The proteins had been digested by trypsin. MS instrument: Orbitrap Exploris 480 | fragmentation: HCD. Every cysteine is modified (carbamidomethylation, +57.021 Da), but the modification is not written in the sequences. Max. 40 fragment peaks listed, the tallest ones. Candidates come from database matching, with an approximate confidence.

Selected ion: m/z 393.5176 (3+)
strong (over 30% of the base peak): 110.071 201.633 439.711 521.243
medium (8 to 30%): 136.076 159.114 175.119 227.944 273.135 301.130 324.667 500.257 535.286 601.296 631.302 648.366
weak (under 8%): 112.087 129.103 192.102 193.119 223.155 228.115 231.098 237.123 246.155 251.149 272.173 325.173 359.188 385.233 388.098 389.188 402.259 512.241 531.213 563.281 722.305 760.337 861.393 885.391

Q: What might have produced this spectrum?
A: HYTEMDARR
Match probability: 99%

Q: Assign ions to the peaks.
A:
y1	175.119
y3	402.259
y3++	201.633
y5++	324.667
y6++	389.188
y7++	439.711
y8++	521.243
b2	301.130
y3-NH3	385.233
y3-NH3++	193.119
y4-NH3	500.257
y5-NH3	631.302
y6-NH3	760.337
y7-NH3	861.393
y8-H2O++	512.241
a2	273.135
int TE	231.098
Imm-H	110.071
Imm-R-NH3	112.087
Imm-Y	136.076

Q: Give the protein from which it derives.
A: Cdc42 effector protein 1 (Cdc42ep1, Q91W92, Mus musculus), residues 348 to 356.

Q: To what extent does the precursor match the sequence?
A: Against the calculated m/z of 393.5172, the error is +1.0 ppm.